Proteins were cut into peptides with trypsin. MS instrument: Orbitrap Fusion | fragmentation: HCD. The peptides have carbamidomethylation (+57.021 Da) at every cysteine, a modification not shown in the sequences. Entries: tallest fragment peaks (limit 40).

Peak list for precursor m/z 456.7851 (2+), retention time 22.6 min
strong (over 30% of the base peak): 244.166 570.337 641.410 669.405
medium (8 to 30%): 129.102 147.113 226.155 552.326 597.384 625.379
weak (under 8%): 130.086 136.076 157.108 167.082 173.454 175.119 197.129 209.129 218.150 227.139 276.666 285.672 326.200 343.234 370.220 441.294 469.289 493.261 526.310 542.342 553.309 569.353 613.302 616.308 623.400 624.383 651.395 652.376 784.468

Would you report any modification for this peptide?
No.

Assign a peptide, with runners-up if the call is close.
RGVGVTVPK, very strong, 99%

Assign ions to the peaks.
129.102 y1-H2O, 130.086 y1-NH3, 147.113 y1, 197.129 int(VP), 226.155 y2-H2O, 227.139 y2-NH3, 244.166 y2, 276.666 b6-H2O 2+, 285.672 b6 2+, 326.200 b7-H2O 2+, 343.234 y3, 370.220 b4, 441.294 a5, 469.289 b5, 542.342 a6, 552.326 b6-H2O, 553.309 b6-NH3, 570.337 b6, 641.410 a7, 651.395 b7-H2O, 652.376 b7-NH3, 669.405 b7

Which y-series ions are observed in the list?
y1, y2 and y3.